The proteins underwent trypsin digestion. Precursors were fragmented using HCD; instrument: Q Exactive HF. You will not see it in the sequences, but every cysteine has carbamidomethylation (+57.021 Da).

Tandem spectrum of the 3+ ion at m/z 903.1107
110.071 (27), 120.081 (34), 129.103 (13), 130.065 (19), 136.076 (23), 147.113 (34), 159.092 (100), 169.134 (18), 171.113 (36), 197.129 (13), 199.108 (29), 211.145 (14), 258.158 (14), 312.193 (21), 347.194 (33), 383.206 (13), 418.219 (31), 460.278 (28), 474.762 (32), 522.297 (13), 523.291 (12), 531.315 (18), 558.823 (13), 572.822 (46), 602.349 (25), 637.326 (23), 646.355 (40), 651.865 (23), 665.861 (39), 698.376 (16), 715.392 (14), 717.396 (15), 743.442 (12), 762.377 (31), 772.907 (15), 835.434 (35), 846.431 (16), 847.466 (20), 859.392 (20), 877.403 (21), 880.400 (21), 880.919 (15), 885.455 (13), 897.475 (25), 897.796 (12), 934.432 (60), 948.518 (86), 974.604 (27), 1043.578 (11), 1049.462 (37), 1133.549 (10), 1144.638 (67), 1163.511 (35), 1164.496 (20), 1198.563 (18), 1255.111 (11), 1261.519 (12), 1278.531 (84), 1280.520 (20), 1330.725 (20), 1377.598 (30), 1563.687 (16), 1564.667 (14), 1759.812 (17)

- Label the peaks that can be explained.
  147.113 is y1, 347.194 is y3, 460.278 is y4, 531.315 is y5, 602.349 is y6, 762.377 is y7, 877.403 is y8, 934.432 is y9, 1049.462 is y10, 1163.511 is y11, 1278.531 is y12, 1377.598 is y13, 1563.687 is y14, 1759.812 is y16, 880.400 is y16(2+), 1198.563 is y22(2+), 1255.111 is y23(2+), 199.108 is b2, 312.193 is b3, 698.376 is b7, 835.434 is b8, 418.219 is b8(2+), 948.518 is b9, 474.762 is b9(2+), 523.291 is b10(2+), 1144.638 is b11, 572.822 is b11(2+), 1330.725 is b12, 665.861 is b12(2+), 715.392 is b13(2+), 772.907 is b14(2+), 129.103 is y1-H2O, 859.392 is y8-H2O, 1261.519 is y12-NH3, 171.113 is a2, 169.134 is PV-CO internal, 197.129 is PV internal, 211.145 is PI internal, 383.206 is PVW internal, 110.071 is immonium H, 159.092 is immonium W

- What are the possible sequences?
  TPISDALHLPVWVDNDGN(deam)CAALAEK - 98%

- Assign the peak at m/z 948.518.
  Peak m/z 948.518 -> b9: the first 9 residues (TPISDALHL), charge 1+.

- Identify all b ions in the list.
  b2, b3, b7, b8, b9, b10, b11, b12, b13 and b14.